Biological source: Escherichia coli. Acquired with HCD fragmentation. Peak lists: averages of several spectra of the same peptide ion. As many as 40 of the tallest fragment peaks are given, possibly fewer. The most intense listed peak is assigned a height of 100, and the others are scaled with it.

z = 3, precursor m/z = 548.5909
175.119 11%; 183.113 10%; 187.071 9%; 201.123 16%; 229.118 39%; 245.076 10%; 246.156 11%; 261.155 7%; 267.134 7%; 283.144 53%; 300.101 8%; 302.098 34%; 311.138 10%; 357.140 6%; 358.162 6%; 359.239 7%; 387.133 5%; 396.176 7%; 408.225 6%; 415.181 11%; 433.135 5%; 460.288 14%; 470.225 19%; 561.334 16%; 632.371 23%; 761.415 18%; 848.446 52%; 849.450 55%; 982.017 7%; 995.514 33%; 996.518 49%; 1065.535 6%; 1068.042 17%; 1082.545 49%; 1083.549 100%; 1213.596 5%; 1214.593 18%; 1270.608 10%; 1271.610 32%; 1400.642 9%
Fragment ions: 849.450 [y8+ iso1], 848.446 [y8+], 1082.545 [y10+], 229.118 [b2+], 302.098 [int(DEG)], 995.514 [y9+], 632.371 [y6+], 761.415 [y7+], 561.334 [y5+], 201.123 [a2+], 460.288 [y4+], 246.156 [y2+], 415.181 [b4+], 175.119 [y1+], 359.239 [y3+], 358.162 [b3+]
Rank 1: LDEGM[+15.9949]SFSEATTLAR
Estimated confidence: confident
Elemental formula: C68H110N18O27S
Calculated monoisotopic mass: 1642.7509 Da